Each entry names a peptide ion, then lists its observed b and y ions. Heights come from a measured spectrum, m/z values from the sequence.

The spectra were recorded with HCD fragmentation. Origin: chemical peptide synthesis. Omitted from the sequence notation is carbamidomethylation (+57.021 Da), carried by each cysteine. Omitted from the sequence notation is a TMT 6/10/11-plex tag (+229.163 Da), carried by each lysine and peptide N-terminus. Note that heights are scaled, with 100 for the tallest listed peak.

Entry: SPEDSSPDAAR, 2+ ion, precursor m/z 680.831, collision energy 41
175.119[50] y1; 246.156[6] y2; 317.193[100] y3; 432.220[2] y4; 529.273[11] y5; 543.298[7] b3; 616.305[6] y6; 658.325[32] b4; 703.337[50] y7; 745.357[10] b5;
818.364[12] y8; 832.389[21] b6; 947.406[5] y9; 1044.468[41] b8; 1115.505[3] b9

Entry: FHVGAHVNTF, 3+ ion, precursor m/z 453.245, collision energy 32
166.086[29] y1; 257.652[17] b2^2+; 267.134[14] y2; 307.187[2] b3^2+; 335.697[10] b4^2+; 371.216[12] b5^2+; 377.239[27] b1; 439.745[100] b6^2+; 489.280[14] b7^2+; 514.298[70] b2;
546.301[28] b8^2+; 613.366[13] b3; 670.387[20] b4; 741.424[72] b5; 745.363[3] y7; 878.483[7] b6

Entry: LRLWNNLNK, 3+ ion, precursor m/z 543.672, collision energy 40
250.181[26] b2^2+; 306.723[3] b3^2+; 343.254[15] b1; 376.276[49] y1; 399.763[5] b4^2+; 456.784[23] b5^2+; 490.319[100] y2; 499.355[8] b2; 513.806[42] b6^2+; 570.348[10] b7^2+;
603.403[31] y3; 612.439[5] b3; 627.369[14] b8^2+; 643.880[5] y8^2+; 717.446[18] y4; 798.519[7] b4; 831.489[15] y5; 912.562[13] b5; 1017.568[7] y6; 1026.605[22] b6;
1130.652[5] y7; 1139.689[5] b7; 1253.732[8] b8

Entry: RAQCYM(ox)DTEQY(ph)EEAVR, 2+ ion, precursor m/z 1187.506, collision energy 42
175.119[100] y1; 274.187[15] y2; 345.224[53] y3; 386.271[35] b1; 457.308[10] b2; 474.267[33] y4; 585.367[15] b3; 603.310[7] y5; 745.398[6] b4; 846.339[5] y6;
908.461[6] b5; 1103.441[3] y8; 1204.488[27] y9